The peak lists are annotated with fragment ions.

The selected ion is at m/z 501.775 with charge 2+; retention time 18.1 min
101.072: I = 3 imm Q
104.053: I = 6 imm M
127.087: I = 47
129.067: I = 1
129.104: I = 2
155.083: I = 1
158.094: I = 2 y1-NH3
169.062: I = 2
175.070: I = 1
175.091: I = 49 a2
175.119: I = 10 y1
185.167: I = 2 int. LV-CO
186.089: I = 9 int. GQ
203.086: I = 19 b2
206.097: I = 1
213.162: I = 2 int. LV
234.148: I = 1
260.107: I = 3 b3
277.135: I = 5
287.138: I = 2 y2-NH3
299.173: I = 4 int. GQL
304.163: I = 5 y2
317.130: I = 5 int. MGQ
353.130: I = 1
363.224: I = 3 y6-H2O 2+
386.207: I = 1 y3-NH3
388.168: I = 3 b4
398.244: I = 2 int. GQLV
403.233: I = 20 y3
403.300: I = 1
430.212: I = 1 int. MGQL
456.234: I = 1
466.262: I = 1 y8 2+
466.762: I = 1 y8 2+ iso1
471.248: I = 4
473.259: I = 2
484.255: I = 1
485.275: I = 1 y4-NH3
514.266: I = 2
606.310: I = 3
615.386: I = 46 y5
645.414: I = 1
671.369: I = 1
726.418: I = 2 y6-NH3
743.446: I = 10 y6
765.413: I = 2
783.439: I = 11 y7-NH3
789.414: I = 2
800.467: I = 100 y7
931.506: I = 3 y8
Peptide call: AMGQLVVER [99%]
Formula: C42H75N13O13S
Theoretical neutral mass: 1001.5328 Da
Intensity explained: 80%
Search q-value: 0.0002
Protein match: 3-isopropylmalate dehydrogenase (leuB, A0A4P6HS71)
Neutral mass: 1001.535 Da

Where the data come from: Sample details: material: cells; genotype: wild type; treatment: electron donor: ethanol; dose: 20 mM; medium: sulfate basal medium with cobalt and vitamin B12; time: mid-exponential phase. Digestion: trypsin. The instrument in this experiment was Orbitrap Exploris 480; ions were fragmented by HCD.